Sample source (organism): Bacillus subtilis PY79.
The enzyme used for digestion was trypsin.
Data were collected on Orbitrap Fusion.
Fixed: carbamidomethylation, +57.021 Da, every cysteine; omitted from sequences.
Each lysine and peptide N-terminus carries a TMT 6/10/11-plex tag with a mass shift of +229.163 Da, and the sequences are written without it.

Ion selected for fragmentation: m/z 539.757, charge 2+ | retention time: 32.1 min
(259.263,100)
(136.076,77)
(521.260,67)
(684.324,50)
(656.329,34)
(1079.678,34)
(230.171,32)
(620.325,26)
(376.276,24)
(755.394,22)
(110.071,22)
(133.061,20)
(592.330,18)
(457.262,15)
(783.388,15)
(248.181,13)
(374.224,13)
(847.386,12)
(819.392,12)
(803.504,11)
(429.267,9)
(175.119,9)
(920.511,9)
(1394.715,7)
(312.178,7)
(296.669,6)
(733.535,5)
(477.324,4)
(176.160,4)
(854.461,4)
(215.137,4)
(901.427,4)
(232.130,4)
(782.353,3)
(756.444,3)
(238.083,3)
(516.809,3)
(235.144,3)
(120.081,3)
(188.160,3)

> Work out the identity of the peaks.
y1 +N at 133.061; y2 +V at 232.130; b2 +SG at 374.224; b3 +M[+15.9949] at 521.260; b4 +Y at 684.324; b5 +Y at 847.386; b3-CH4SO at 457.262; b4-CH4SO at 620.325; b5-CH4SO at 783.388; a4 at 656.329; a5 at 819.392; imm(Y) at 136.076; tag ion at 230.171

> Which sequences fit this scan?
SGM[+15.9949]YYVN (confidence 98%)

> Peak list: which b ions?
b2, b3, b4 and b5.